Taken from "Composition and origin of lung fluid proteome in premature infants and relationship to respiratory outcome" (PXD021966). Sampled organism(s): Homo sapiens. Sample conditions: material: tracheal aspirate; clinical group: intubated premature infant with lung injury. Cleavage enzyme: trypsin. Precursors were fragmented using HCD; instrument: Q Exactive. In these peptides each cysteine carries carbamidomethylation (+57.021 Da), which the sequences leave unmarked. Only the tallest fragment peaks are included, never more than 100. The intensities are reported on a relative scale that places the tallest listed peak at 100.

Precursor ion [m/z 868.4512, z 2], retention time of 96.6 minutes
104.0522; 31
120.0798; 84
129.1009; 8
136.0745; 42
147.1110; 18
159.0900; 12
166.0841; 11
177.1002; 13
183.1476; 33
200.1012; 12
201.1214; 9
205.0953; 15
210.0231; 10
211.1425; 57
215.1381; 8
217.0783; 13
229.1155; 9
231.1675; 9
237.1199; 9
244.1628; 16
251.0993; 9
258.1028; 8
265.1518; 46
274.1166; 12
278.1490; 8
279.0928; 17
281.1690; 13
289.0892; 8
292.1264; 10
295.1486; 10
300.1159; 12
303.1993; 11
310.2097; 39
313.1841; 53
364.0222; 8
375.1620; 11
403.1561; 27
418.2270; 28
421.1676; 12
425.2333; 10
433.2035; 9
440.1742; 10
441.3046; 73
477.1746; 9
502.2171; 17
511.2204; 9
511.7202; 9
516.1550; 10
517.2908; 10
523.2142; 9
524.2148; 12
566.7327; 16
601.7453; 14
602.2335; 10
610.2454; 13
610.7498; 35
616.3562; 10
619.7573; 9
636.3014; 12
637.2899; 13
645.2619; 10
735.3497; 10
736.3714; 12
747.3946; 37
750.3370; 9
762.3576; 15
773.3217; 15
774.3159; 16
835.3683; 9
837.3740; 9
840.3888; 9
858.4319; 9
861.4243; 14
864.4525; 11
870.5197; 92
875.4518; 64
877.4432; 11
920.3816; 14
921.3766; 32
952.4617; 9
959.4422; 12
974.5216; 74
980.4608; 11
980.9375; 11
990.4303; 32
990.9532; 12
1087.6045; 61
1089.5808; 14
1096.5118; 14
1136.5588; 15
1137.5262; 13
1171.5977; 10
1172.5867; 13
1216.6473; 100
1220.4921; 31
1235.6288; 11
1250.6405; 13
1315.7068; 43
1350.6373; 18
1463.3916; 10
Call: GFSEVELVQMVVDGVK - high
Modifications: none; Calculated monoisotopic mass: 1734.8862 Da; Explained intensity: 36%; Bond coverage: 13 of 15; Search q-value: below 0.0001; Species: Homo sapiens; Precursor neutral mass: 1734.888 Da; Termini: one end was not made by the enzyme
Assigned peaks:
y11+ 1216.65
imm(F) 120.08
y9+ 974.52
y8+ 875.45
y10+ 1087.60
y12+ 1315.71
y7+ 747.39
imm(M) 104.05
y4+ 418.23
b4-H2O+ 403.16
y1+ 147.11
b5-H2O+ 502.22
b7+ 762.36
b2+ 205.10
b8+ 861.42
a2+ 177.10
b3-H2O+ 274.12
b4+ 421.17
y3+ 303.20
y5+ 517.29
b3+ 292.13
y6+ 616.36
y8-NH3+ 858.43
y1-H2O+ 129.10